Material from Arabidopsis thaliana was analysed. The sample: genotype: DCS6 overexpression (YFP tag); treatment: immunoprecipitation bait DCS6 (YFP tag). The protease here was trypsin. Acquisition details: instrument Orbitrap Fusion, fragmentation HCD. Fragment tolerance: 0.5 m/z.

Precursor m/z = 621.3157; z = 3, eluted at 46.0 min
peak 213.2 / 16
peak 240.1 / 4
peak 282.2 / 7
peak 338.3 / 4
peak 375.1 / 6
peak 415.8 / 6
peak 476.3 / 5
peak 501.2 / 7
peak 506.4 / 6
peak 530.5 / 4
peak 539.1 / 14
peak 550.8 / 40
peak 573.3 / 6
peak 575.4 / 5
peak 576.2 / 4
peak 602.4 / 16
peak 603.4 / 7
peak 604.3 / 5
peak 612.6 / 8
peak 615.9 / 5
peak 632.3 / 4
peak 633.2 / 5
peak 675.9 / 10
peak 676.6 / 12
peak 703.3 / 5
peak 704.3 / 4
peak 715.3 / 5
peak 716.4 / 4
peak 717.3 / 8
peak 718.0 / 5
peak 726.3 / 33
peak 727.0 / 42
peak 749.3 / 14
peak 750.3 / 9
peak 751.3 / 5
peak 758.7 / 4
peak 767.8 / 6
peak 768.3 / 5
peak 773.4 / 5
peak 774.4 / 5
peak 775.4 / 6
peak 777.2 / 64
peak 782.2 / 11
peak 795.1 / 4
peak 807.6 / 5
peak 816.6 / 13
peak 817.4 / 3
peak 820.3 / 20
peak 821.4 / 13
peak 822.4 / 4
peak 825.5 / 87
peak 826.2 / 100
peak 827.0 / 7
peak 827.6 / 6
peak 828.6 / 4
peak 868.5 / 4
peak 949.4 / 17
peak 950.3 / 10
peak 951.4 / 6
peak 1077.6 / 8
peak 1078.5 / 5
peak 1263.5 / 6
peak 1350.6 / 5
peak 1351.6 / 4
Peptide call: VIPTTSGEKEAFTYYR (0.99)
PTMs: none | Chemical formula: C85H128N20O27 | Theoretical neutral mass: 1860.9258 Da | Matched intensity: 56% | Cleavages seen: 12 of 15 | From protein: Photosystem I assembly protein Ycf3 (ycf3, P61843) | Stretches of unproven order: V1-I2, G7-E8, Y15-R16
Assignments:
338.3  y2+
501.2  y3+
602.4  y4+
749.3  y5+
375.1  y5++
820.3  y6+
949.4  y7+
1077.6  y8+
539.1  y8++
1263.5  y10+
632.3  y10++
1350.6  y11+
675.9  y11++
726.3  y12++
777.2  y13++
825.5  y14++
550.8  y14+++
213.2  b2+
816.6  y14-H2O++
282.2  a3+
603.4  y4+ isotope
821.4  y6+ isotope
950.3  y7+ isotope
1078.5  y8+ isotope
1351.6  y11+ isotope